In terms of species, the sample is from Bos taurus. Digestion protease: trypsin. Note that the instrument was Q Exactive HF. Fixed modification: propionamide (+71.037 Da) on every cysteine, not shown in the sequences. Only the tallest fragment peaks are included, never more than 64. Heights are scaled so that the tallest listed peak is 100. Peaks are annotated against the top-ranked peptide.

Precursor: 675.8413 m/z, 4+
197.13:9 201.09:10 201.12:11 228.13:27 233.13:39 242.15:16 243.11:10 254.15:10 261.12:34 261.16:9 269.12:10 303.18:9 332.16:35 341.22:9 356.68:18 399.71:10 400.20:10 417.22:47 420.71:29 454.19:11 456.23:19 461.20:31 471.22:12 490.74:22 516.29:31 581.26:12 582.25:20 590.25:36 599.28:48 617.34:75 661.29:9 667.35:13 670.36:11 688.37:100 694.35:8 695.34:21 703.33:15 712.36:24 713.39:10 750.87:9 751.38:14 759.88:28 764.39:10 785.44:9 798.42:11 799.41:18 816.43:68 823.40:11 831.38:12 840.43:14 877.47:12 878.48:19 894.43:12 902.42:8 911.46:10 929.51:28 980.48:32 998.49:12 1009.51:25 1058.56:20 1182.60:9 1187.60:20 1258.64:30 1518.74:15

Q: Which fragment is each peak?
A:
mz,ion
303.18,y2
417.22,y3
516.29,y4
617.34,y5
688.37,y6
816.43,y7
929.51,y8
1058.56,y9
1187.60,y10
1258.64,y11
1518.74,y13
759.88,y13^2
243.11,b2
471.22,b4
599.28,b5
712.36,b6
911.46,b8
998.49,b9
1182.60,b11
670.36,y6-H2O
798.42,y7-H2O
799.41,y7-NH3
399.71,y7-H2O^2
750.87,y13-H2O^2
454.19,b4-NH3
581.26,b5-H2O
582.25,b5-NH3
694.35,b6-H2O
695.34,b6-NH3
894.43,b8-NH3
980.48,b9-H2O
201.09,internal AE
201.12,internal SL
233.13,internal PY-CO
242.15,internal QL
261.12,internal PY
332.16,internal APY
461.20,internal PYAE
590.25,internal PYAEE
703.33,internal PYAEEL
751.38,y13-H2O^2 iso1

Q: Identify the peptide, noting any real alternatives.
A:
- QNLDQLQASLAPYAEELQATVNQR: 90%
Further peaks fit a co-eluting peptide: GGLLMLENFIGGK/2 at m/z 674.87, with b3 228.13, y3 261.16, b4 341.22, y7 764.39